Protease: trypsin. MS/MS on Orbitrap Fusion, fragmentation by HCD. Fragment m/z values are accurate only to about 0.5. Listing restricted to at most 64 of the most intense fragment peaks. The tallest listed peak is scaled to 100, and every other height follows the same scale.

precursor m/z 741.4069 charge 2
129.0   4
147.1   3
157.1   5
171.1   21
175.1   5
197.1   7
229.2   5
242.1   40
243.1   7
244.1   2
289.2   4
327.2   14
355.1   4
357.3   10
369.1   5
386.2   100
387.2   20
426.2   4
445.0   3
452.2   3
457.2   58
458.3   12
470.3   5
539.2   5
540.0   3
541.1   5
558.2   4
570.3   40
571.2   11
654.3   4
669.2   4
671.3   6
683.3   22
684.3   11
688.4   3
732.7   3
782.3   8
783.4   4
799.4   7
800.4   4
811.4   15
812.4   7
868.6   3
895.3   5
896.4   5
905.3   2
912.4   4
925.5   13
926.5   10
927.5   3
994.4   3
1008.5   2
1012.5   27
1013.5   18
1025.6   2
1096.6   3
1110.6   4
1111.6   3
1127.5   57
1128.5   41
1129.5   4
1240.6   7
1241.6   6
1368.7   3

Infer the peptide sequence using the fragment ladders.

Taking the precursor at m/z 741.4069 with its charge of 2+, we get a neutral mass of 1480.799 Da.

For the y series, read from the C-terminus and start from water plus a proton (19.018):
y1 175.1: +156.1 = R
y? 289.2: +114.1 = a gap consistent with N, or G + G
y? 386.2: +97.0 = P
y? 457.2: +71.0 = A
y? 570.3: +113.1 = L/I
y? 683.3: +113.0 = L/I
y? 811.4: +128.1 = K/Q
y? 925.5: +114.1 = N
y? 1012.5: +87.0 = S
y? 1127.5: +115.0 = D
y? 1240.6: +113.1 = L/I
y? 1368.7: +128.1 = tentatively K/Q, or A + G, order unknown
What remains between the final y ion and the whole peptide (MH+)? 113.1 = L/I

Here is the b series, read from the N-terminus and starting from a proton (1.007):
b2 171.1: +170.1 = tentatively A + V, or G + L/I, order unknown
b3 242.1: +71.0 = A
b4 355.1: +113.0 = L/I
b5 470.3: +115.2 = D
b7 671.3: +201.0 = tentatively N + S, order unknown
b8 799.4: +128.1 = K/Q
b9 912.4: +113.0 = L/I
b10 1025.6: +113.2 = L/I
b11 1096.6: +71.0 = A

The complement of y 1368.7 lies 57.0 from b 171.1: G

Partial sequence: LGALDSN(K/Q)LLAP(114.1 Da)R. Any L could be I.

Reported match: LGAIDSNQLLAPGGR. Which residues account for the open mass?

Gap 114.1 -> GG (114.043)
Its calculated mass is 1480.800 Da, and the precursor gives 1480.799.

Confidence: confident
Ion assignments: y4 = 386.2 | y5 = 457.2 | y11 = 1127.5 | y11 M+1 = 1128.5 | b3 = 242.1 | y6 = 570.3 | y10 = 1012.5 | y7 = 683.3 | b2 = 171.1 | y4 M+1 = 387.2 | y10 M+1 = 1013.5 | y8 = 811.4 | a4 = 327.2 | y9 = 925.5 | y5 M+1 = 458.3 | y7 M+1 = 684.3 | y6 M+1 = 571.2 | b8-NH3 = 782.3 | y12 = 1240.6 | y8 M+1 = 812.4 | b8 = 799.4 | b7 = 671.3 | y12 M+1 = 1241.6 | b6-H2O = 539.2 | y4-NH3 = 369.1 | y1-H2O = 157.1 | y1 = 175.1 | b5 = 470.3 | b7-NH3 = 654.3 | b8-NH3 M+1 = 783.4 | b9 = 912.4 | b4 = 355.1 | y11-NH3 = 1110.6 | b8 M+1 = 800.4 | y3 = 289.2 | b5-H2O = 452.2 | y14 = 1368.7 | b11 = 1096.6 | y10-H2O = 994.4 | y11-NH3 M+1 = 1111.6 | b10-NH3 = 1008.5 | b10 = 1025.6